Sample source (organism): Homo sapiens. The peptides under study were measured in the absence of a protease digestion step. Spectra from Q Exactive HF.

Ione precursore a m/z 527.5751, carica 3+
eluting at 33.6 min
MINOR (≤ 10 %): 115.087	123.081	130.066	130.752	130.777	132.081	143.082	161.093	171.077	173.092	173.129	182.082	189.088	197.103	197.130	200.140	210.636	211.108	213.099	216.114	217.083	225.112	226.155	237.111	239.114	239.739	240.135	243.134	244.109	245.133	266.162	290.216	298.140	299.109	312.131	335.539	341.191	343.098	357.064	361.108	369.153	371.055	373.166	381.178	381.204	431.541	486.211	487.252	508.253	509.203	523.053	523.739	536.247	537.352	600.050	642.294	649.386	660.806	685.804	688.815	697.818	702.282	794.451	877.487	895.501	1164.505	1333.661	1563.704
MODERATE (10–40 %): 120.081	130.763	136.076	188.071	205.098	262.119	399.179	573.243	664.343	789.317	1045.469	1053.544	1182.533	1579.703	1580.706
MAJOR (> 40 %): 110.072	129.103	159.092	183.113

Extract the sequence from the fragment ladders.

The precursor sits at m/z 527.5751 with charge 3+, so the neutral mass is 1579.703 Da.

y ladder as read from the C-terminus, with water plus a proton (19.018) as the base:
y1 205.098: +186.080 = W
y2 262.119: +57.021 = G
y3 399.179: +137.060 = H
y4 486.211: +87.032 = S
y5 573.243: +87.032 = S
y6 702.282: +129.039 = E
y7 789.317: +87.035 = S
y9 1045.469: +256.152 = maybe K + Q; order not shown
MH+ - last y ion: 535.24 = a gap, not read here

b series, reading in from the N-terminus, initial value a proton (1.007):
b 211.108: +210.101 = a gap, not read here
b 298.140: +87.032 = S
b 536.247: +238.107 = maybe H + T; order not shown
b 664.343: +128.096 = K
b 1182.533: +518.190 = a gap, not read here
From the last b ion up to MH+ less water: 380.17 = a gap, not read here

Between the cleavages of b 664.343 and y 789.317, by the precursor mass: 128.06 = Q

Putting the steps together: [210.101 Da]S[238.107 Da]KQSESSHGW. This is not a full sequence.

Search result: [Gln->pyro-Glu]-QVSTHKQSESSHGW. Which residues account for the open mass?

[Gln->pyro-Glu]-QV accounts for the 210.101 gap (calc. 210.100).
TH accounts for the 238.107 gap (calc. 238.107).
Peptide mass: 1579.702 Da (calculated).

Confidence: 99%
Marked peaks: 205.10 = y1 | 262.12 = y2 | 399.18 = y3 | 486.21 = y4 | 573.24 = y5 | 702.28 = y6 | 789.32 = y7 | 1045.47 = y9 | 642.29 = y11^2+ | 685.80 = y12^2+ | 211.11 = b2 | 298.14 = b3 | 536.25 = b5 | 664.34 = b6 | 1182.53 = b11 | 688.82 = b13^2+ | 244.11 = y2-18 | 381.18 = b4-18 | 183.11 = a2 | 508.25 = a5 | 1580.71 = prec | 161.09 = internal ST-28 | 171.08 = internal ST-18 | 189.09 = internal ST | 217.08 = internal SE | 239.11 = internal TH | 266.16 = internal HK | 312.13 = internal SSH | 369.15 = internal SSHG | 110.07 = Imm-H | 159.09 = Imm-W